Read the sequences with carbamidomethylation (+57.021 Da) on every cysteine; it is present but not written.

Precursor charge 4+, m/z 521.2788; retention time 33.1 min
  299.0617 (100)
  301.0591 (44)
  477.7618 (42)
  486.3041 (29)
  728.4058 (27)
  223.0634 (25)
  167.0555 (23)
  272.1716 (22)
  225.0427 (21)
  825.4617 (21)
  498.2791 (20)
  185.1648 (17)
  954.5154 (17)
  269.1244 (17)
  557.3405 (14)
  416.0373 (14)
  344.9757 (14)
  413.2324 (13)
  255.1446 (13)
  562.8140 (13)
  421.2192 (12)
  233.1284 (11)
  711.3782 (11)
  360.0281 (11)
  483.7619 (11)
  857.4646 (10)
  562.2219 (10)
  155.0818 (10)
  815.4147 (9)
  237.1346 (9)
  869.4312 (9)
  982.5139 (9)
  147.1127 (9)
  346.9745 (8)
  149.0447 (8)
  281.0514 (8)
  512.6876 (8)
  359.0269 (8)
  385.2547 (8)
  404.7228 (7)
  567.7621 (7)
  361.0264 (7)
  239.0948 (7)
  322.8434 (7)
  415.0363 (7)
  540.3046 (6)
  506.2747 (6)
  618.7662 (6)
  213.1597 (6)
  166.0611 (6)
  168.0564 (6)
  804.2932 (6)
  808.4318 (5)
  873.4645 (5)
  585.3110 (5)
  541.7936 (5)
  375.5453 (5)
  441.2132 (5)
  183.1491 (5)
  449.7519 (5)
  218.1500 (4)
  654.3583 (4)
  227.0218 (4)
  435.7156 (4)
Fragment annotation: -
Peptide candidates: unknown
Measured neutral mass: 2081.086 Da

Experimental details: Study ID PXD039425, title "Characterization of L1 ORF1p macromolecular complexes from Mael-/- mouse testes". Sampled organism(s): Mus musculus. Experimental condition: strain: C57BL/6; material: testis extract; genotype: Mael knockout; time: 3 months of age; treatment: anti-ORF1p immunoprecipitation; extract: 300 mM KCl wash; rnase treatment: none. Enzyme used for proteolysis: trypsin. Precursors were fragmented using HCD; instrument: Q Exactive.